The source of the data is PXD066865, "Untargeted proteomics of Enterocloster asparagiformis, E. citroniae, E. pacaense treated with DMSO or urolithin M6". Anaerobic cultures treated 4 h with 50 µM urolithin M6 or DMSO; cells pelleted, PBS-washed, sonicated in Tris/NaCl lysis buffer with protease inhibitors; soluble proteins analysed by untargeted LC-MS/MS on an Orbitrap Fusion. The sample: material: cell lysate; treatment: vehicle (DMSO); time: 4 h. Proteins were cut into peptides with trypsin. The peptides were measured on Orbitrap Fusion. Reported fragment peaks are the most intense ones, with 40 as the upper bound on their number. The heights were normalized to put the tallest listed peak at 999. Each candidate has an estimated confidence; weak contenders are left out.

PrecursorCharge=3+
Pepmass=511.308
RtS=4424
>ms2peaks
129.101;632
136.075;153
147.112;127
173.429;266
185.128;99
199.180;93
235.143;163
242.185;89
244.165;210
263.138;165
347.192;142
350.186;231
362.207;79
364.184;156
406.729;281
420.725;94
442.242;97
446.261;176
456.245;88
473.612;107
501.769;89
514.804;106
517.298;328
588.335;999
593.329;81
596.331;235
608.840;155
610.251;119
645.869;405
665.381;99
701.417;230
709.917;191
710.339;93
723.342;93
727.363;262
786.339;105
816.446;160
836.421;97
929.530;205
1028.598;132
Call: IKVYVIEVKDTPK (low, 50%) / IKVYVLEVKDTPK (low, 50%)
Measured neutral mass: 1530.902 Da
Peak labels (best match):
129.101: y1-H2O
136.075: imm Y
147.112: y1
242.185: b2
244.165: y2
362.207: VYV internal
473.612: y12^3+
514.804: y9^2+
588.335: y5
596.331: y10^2+
645.869: y11^2+
709.917: y12^2+
816.446: y7
929.530: y8
1028.598: y9